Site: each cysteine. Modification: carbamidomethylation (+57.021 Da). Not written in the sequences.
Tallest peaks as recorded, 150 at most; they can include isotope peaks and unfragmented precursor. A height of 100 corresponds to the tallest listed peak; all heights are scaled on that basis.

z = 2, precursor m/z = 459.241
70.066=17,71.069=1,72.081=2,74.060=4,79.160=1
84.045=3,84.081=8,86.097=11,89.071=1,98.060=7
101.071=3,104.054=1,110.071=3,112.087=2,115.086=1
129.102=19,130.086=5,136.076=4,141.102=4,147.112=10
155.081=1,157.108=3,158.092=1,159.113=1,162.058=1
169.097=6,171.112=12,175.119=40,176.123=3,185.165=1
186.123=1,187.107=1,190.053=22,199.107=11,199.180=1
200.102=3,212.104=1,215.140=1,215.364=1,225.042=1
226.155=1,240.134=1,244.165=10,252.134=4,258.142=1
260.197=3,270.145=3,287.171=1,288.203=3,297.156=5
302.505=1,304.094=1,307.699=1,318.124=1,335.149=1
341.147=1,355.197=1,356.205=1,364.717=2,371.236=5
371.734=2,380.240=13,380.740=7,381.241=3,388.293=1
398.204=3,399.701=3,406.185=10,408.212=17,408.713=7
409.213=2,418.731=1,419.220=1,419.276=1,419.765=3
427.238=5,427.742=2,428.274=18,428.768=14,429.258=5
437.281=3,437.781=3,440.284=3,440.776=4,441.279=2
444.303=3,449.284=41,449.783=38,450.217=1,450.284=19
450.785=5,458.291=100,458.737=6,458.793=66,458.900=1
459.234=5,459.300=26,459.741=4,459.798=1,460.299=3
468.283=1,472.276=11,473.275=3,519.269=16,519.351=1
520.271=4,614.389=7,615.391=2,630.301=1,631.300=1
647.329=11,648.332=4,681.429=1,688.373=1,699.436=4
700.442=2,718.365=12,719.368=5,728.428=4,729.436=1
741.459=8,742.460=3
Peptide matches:
1. TPAQIACR picked at isotope +1 (90%)
2. (+42.01)-M(+15.99)NPEKLK (5%)
Modified residues: only the fixed ones | Cleavages seen: 7 of 7 | Observed mass: 916.467 Da (M+1 peak)
Explained peaks, assuming the first:
ion	m/z
y1	175.119
y2	335.149
y3	406.185
y4	519.269
y5	647.329
y6	718.365
y7++	408.212
b2	199.107
b3	270.145
b4	398.204
y1-H2O	157.108
y1-NH3	158.092
y2-NH3	318.124
y5-NH3	630.301
y7-NH3++	399.701
b3-H2O	252.134
a1	74.060
a2	171.112
precursor++	458.737
int PAQ	297.156
P immonium	70.066
Q-NH3 immonium	84.045
L/I immonium	86.097
Q immonium	101.071
R-NH3 immonium	112.087
P immonium isotope	71.069
y1 isotope	176.123
y7++ isotope	408.713
y7++ 2nd isotope	409.213
y4 isotope	520.271
y5-NH3 isotope	631.300
y5 isotope	648.332
y6 isotope	719.368

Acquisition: Origin (species): Nasonia vitripennis. Protease: trypsin. Instrument = Q Exactive HF.